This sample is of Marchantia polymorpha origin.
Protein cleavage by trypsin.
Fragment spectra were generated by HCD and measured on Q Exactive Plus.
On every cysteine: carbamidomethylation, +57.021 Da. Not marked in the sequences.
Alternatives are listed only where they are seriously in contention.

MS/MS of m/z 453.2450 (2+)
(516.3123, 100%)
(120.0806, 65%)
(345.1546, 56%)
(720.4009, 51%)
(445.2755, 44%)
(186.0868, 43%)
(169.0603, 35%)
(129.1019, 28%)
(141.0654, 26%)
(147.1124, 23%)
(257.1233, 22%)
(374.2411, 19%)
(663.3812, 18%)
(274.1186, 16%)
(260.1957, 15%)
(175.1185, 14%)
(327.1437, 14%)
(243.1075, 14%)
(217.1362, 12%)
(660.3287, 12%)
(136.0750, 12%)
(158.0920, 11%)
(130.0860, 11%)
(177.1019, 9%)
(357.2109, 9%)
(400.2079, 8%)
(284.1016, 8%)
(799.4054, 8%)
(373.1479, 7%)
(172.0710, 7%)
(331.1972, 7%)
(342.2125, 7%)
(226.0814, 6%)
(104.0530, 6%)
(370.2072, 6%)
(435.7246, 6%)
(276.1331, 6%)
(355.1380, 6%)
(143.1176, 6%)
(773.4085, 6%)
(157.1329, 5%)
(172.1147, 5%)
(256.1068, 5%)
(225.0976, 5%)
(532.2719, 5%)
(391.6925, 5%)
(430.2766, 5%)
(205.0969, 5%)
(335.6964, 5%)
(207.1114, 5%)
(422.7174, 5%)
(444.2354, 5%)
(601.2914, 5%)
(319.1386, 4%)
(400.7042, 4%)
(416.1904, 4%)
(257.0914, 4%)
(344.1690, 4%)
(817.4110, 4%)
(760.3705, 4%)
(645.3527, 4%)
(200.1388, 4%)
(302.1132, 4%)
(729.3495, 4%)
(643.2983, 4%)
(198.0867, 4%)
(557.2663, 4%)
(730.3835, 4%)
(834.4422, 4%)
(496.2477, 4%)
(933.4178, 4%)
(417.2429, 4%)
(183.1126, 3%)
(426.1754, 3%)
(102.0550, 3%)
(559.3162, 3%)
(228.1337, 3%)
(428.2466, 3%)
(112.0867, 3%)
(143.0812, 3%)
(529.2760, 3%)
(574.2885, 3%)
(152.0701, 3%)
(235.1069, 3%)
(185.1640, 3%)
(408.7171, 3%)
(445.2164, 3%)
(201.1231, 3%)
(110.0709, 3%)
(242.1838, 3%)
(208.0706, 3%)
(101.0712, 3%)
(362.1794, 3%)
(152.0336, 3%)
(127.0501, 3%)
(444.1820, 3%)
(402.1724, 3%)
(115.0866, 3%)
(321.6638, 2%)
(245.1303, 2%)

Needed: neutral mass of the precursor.
904.475 Da, the result of (m/z minus 1.00728) times 2.

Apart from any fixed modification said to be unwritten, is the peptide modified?
No, nothing to report.

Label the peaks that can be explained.
516.3123 (y5), 120.0806 (immonium F), 720.4009 (y7), 445.2755 (y4), 186.0868 (b2), 169.0603 (b2-NH3), 129.1019 (y1-H2O), 147.1124 (y1), 257.1233 (int(AAN)), 374.2411 (y3), 663.3812 (y6), 260.1957 (y2), 243.1075 (b3), 158.0920 (a2), 130.0860 (y1-NH3), 177.1019 (int(GF-CO)), 357.2109 (y3-NH3), 373.1479 (b4-NH3), 172.0710 (int(NG)), 226.0814 (b3-NH3), 370.2072 (int(AANL)), 276.1331 (int(GFA)), 225.0976 (b3-H2O), 205.0969 (int(GF)), 444.2354 (precursor-H2O++), 319.1386 (int(NGF)), 817.4110 (y8-NH3), 200.1388 (int(NL-CO)), 834.4422 (y8), 228.1337 (int(NL)), 428.2466 (y4-NH3), 143.0812 (int(AA)), 242.1838 (y2-H2O), 444.1820 (b5-NH3), 115.0866 (int(AA-CO))

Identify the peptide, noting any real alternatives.
ANGFAANLK (0.99)

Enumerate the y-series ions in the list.
y1, y2, y3, y4, y5, y6, y7 and y8.

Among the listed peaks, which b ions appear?
b2 and b3.

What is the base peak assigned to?
m/z: 516.3123 | Ion: y5 | Description: the last 5 residues (AANLK), charge 1+